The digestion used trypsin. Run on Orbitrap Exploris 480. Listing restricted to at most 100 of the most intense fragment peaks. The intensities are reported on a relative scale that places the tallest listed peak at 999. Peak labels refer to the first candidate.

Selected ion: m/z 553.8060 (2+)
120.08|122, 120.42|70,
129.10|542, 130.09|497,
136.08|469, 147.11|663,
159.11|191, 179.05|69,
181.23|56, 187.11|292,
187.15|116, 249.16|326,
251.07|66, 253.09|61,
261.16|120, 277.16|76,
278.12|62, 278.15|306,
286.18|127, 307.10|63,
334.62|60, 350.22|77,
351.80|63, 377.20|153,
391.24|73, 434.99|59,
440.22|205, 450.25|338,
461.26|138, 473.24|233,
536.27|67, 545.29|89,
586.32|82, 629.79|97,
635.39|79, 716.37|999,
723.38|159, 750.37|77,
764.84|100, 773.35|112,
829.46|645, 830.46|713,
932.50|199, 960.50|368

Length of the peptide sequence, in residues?
9 amino acid residues.

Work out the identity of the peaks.
147.11 [y1] | 278.15 [y2] | 830.46 [y7] | 277.16 [b2] | 716.37 [b6] | 829.46 [b7] | 960.50 [b8] | 129.10 [y1-18] | 130.09 [y1-17] | 249.16 [a2] | 932.50 [a8] | 545.29 [precursor-17^2+] | 440.22 [internal-ARPD] | 136.08 [Y immonium]

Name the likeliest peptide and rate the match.
YIARPDIMK 95%
Probably mixed in: SVVVHLPDNK, charge 2, m/z 554.31; its peaks: 187.11 [b2] | 261.16 [y2] | 286.18 [b3] | 473.24 [y4] | 586.32 [y5] | 635.39 [b6] | 723.38 [y6]